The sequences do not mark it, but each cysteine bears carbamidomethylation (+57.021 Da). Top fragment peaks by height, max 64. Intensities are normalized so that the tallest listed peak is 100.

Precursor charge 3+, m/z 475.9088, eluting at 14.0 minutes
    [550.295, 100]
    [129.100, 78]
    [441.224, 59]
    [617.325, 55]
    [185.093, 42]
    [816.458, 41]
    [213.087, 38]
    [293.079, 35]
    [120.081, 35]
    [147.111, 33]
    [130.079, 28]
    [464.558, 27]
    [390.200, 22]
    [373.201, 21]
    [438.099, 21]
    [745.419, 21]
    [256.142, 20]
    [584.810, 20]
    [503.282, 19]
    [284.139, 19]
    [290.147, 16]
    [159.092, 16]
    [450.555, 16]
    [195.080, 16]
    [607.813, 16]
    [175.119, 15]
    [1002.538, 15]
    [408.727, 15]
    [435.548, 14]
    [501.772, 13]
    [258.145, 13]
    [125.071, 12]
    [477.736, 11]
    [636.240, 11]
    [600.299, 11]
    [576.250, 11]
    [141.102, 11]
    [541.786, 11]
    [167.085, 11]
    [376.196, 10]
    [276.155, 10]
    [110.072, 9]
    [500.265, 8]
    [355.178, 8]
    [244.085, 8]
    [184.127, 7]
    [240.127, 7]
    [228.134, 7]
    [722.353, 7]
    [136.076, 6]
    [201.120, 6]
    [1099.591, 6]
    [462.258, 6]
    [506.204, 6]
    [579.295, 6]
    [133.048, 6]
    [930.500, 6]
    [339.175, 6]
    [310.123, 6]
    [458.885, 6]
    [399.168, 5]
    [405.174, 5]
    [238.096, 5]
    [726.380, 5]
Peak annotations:
  147.11 y(1)
  159.09 immonium W
  195.08 b(2)-NH3
  258.15 y(2)-H2O
  276.16 y(2)
  355.18 internal PWA
  390.20 y(3)
  399.17 internal DPW
  408.73 y(7)²⁺
  500.27 internal WAKN
  501.77 y(8)²⁺
  503.28 y(4)
  541.79 y(9)-NH3²⁺
  550.30 y(9)²⁺
  600.30 y(5)-NH3
  607.81 y(10)²⁺
  617.33 y(5)
  745.42 y(6)
  816.46 y(7)
  1002.54 y(8)
  1099.59 y(9)
Best match: NPDPWAKNLNEK
Certainty: 99%
Alternative assignments: none found
Mods: none
Formula: C63H96N18O20
Theoretical neutral mass: 1424.7048 Da
Mass error: -0.2 ppm
Explained intensity: 39%
Backbone bonds with an ion: 10 of 11
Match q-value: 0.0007
From protein: Serotransferrin (TF, P02787)
Position in protein: 565-576
Residues whose order the peaks leave open: N1-P2

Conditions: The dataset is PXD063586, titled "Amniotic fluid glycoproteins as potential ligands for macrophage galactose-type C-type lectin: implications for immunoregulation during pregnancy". Sampled organism(s): Homo sapiens. Lectin (MGL, WFL, VVL) pull-down from amniotic fluid; TCEP reduction, MMTS alkylation, trypsin digestion; Evosep One with PepSep C18 column (44 or 88 min gradient); Orbitrap Exploris 480, positive mode, DDA top 40, HCD. Sample details: material: amniotic fluid. The peptides result from digestion with trypsin. MS used: Orbitrap Exploris 480.